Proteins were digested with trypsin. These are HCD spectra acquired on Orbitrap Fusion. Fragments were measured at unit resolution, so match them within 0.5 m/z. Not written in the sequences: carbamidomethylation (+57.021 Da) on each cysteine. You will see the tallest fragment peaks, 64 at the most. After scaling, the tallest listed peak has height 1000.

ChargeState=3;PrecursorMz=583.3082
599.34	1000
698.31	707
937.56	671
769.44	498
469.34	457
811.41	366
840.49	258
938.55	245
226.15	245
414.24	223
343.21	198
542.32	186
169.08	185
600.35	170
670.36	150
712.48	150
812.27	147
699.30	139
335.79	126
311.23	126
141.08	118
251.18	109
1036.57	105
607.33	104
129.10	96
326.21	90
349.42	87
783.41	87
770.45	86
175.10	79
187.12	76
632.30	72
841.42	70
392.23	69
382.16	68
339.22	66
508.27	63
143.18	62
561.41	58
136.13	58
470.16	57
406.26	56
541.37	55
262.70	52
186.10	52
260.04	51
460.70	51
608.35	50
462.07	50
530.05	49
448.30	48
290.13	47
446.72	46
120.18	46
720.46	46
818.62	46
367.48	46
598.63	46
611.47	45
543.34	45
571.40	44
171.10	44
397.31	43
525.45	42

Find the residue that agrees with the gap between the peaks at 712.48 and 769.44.
The spacing of 56.96 matches glycine (G), whose residue mass is 57.02.

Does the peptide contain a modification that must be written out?
No.

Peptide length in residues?
Peptide length = 17 residues.

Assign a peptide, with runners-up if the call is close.
IHMGCVLPAGLGQAPAR - 99%

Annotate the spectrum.
175.10 y1
343.21 y3
414.24 y4
542.32 y5
599.34 y6
712.48 y7
769.44 y8
840.49 y9
937.56 y10
469.34 y10++
251.18 b2
382.16 b3
698.31 b6
811.41 b7
406.26 b7++
1036.57 b10
326.21 y3-NH3
670.36 a6
783.41 a7
543.34 y5 isotope
600.35 y6 isotope
699.30 b6 isotope
770.45 y8 isotope
812.27 b7 isotope
841.42 y9 isotope
938.55 y10 isotope

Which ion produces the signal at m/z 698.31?
m/z 698.31 is labelled b6, which refers to the first 6 residues (IHMGCV), charge 1+.

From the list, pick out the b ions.
b2, b3, b6, b7 and b10.

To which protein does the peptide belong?
Acetyl-CoA C-acyltransferase (N4G62_08245, A0ABU5LPZ3, Sphingomonas sanguinis), residues 52 to 68; it is shared, with other genes numbering 4.

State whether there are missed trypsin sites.
Zero.